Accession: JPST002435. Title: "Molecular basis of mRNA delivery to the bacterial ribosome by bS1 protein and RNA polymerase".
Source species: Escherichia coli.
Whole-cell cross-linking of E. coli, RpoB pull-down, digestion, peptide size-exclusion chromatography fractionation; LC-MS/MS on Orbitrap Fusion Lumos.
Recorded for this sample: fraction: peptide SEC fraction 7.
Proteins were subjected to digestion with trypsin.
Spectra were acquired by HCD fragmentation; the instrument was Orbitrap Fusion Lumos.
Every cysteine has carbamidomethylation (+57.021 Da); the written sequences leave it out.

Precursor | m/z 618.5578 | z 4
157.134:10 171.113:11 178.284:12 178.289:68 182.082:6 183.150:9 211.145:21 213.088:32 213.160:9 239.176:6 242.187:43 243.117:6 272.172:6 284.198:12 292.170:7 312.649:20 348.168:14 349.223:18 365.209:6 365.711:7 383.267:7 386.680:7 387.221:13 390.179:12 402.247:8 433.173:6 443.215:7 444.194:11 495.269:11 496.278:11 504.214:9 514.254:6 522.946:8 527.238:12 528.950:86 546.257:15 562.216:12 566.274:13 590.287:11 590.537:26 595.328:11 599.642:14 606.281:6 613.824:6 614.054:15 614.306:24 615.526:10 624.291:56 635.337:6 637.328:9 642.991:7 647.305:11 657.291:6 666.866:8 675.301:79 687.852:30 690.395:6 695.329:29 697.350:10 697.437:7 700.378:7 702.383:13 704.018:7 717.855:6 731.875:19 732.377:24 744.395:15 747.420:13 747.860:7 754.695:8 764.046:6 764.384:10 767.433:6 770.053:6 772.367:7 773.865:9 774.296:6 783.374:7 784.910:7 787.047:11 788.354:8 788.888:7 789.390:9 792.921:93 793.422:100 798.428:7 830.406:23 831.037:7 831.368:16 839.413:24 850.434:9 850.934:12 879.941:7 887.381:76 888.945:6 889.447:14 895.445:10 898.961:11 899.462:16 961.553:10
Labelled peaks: 182.082 = y1; 390.179 = y3; 527.238 = y4; 624.291 = y5; 312.649 = y5++; 695.329 = y6; 348.168 = y6++; 895.445 = y8; 637.328 = y11++; 687.852 = y12++; 744.395 = y13++; 792.921 = y14++; 528.950 = y14+++; 850.434 = y15++; 898.961 = y16++; 599.642 = y16+++; 590.287 = y21++++; 211.145 = b2; 546.257 = b5; 675.301 = b6; 887.381 = b8; 788.888 = b14++; 839.413 = b15++; 888.945 = b16++; 764.046 = b21+++; 657.291 = b6-H2O; 830.406 = b15-H2O++; 879.941 = b16-H2O++; 183.150 = a2; 647.305 = a6; 614.054 = precursor-H2O++++; 614.306 = precursor-NH3++++; 171.113 = int VA; 213.088 = int PD; 433.173 = int PYGD; 443.215 = int APHH; 562.216 = int PYGDE; 690.395 = int PITHLQ; 590.537 = y21++++ isotope; 764.384 = b21+++ isotope; 789.390 = b14++ isotope; 793.422 = y14++ isotope; 850.934 = y15++ isotope; 899.462 = y16++ isotope
Possible peptides:
1. LPYGDEPDPITHLQTVAPHHAY	confident
PTMs: none; Mass error: +4.2 ppm; Matched intensity: 62%; Bonds covered: 16 of 21; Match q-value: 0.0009; Protein: Uncharacterized protein YjjI (yjjI, P37342); Organism: Escherichia coli; Observed mass: 2470.202 Da; Specificity: one end was not made by the enzyme; Order not fixed by the main ion series: Y3-D5, H12-Q14, H20-A21